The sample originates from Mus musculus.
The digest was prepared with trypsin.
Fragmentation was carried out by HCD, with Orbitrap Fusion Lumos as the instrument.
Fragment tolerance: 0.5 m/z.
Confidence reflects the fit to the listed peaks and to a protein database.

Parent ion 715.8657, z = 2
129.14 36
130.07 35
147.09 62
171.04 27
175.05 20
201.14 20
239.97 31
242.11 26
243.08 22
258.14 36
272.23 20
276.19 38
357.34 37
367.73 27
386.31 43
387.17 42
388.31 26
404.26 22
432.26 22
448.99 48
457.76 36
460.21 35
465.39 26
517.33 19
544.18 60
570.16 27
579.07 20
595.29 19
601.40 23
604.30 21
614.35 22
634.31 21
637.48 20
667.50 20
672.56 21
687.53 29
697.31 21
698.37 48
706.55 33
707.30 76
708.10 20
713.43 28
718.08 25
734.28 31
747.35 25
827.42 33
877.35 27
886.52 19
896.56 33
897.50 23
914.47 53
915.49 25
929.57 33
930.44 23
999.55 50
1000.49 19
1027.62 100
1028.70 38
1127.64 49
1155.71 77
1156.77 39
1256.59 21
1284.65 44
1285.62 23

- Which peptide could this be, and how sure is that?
    RAEQEVNSLQEK | confident

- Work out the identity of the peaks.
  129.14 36 a1+ or y1-H2O+
130.07 35 n/a
147.09 62 y1+
171.04 27 n/a
175.05 20 n/a
201.14 20 n/a
239.97 31 n/a
242.11 26 n/a
243.08 22 n/a
258.14 36 n/a
272.23 20 n/a
276.19 38 y2+
357.34 37 b3+ or b6++
367.73 27 n/a
386.31 43 n/a
387.17 42 n/a
388.31 26 n/a
404.26 22 y3+
432.26 22 n/a
448.99 48 n/a
457.76 36 b8++
460.21 35 n/a
465.39 26 n/a
517.33 19 y4+
544.18 60 n/a
570.16 27 n/a
579.07 20 n/a
595.29 19 n/a
601.40 23 n/a
604.30 21 y5+
614.35 22 b5+
634.31 21 n/a
637.48 20 n/a
667.50 20 n/a
672.56 21 n/a
687.53 29 n/a
697.31 21 n/a
698.37 48 n/a
706.55 33 precursor-H2O++
707.30 76 n/a
708.10 20 n/a
713.43 28 b6+
718.08 25 n/a
734.28 31 n/a
747.35 25 n/a
827.42 33 b7+
877.35 27 n/a
886.52 19 a8+
896.56 33 n/a
897.50 23 n/a
914.47 53 b8+
915.49 25 b8+ isotope
929.57 33 n/a
930.44 23 n/a
999.55 50 n/a
1000.49 19 n/a
1027.62 100 b9+
1028.70 38 b9+ isotope
1127.64 49 n/a
1155.71 77 b10+
1156.77 39 b10+ isotope
1256.59 21 y11-H2O+ or a11+
1284.65 44 b11+
1285.62 23 b11+ isotope

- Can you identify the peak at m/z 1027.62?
  m/z 1027.62 is identified as b9+, representing the first 9 residues (RAEQEVNSL), charge 1+.